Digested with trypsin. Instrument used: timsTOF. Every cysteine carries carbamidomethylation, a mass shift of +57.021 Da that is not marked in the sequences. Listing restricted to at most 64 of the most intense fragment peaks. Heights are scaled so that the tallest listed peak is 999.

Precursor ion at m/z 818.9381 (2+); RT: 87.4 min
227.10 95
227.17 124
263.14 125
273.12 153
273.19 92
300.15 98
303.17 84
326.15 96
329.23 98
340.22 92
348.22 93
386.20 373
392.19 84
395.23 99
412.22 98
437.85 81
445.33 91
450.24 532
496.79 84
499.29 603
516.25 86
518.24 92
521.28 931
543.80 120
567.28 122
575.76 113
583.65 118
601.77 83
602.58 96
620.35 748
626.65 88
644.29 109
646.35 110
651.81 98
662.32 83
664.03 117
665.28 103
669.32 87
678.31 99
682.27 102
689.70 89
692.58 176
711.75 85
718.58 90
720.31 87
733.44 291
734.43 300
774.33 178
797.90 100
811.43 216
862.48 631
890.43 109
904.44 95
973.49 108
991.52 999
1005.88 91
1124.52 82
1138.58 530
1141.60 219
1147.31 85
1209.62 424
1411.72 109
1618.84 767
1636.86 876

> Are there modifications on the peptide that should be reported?
None.

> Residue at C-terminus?
Arginine (R)

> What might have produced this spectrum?
LLSNAFEELVAFQR
ID confidence: firm, 99%

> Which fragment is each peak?
303.17	y2
450.24	y3
521.28	y4
620.35	y5
733.44	y6
862.48	y7
991.52	y8
1138.58	y9
1209.62	y10
227.17	b2
499.29	b5
646.35	b6
904.44	b8
1636.86	precursor
273.12	int SNA
386.20	int LSNA

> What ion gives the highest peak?
The annotation at m/z 991.52 is y8, which stands for the last 8 residues (EELVAFQR), charge 1+.